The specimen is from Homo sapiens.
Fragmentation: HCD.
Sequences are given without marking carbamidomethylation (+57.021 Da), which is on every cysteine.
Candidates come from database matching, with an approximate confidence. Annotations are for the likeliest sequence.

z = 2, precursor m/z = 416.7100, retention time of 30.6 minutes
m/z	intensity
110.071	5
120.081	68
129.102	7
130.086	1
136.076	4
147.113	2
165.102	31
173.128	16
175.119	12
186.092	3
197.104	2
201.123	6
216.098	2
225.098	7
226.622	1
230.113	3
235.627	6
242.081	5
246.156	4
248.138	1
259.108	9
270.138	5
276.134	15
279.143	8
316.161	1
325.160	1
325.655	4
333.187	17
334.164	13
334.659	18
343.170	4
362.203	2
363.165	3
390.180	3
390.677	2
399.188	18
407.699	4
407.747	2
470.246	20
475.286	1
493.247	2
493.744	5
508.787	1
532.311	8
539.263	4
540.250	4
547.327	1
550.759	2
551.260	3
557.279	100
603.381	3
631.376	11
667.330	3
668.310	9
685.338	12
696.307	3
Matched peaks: 175.119 y1+, 246.156 y2+, 333.187 y3+, 470.246 y4+, 235.627 y4++, 557.279 y5+, 279.143 y5++, 685.338 y6+, 343.170 y6++, 276.134 b2+, 363.165 b3+, 316.161 y3-NH3+, 226.622 y4-H2O++, 539.263 y5-H2O+, 540.250 y5-NH3+, 270.138 y5-H2O++, 667.330 y6-H2O+, 668.310 y6-NH3+, 334.164 y6-H2O++, 334.659 y6-NH3++, 259.108 b2-NH3+, 248.138 a2+, 407.699 precursor-H2O++, 197.104 internal-SH-CO, 216.098 internal-QS, 225.098 internal-SH, 110.071 immonium H, 120.081 immonium F
Proposed sequence: FQSHSAR
ID confidence: probable, 90%
Modifications: none
Precursor error: +8.0 ppm
Explained intensity: 70%
From protein: DNA-directed RNA polymerase II subunit RPB9 (POLR2I, P36954)
Taxon: Homo sapiens
Measured neutral mass: 831.405 Da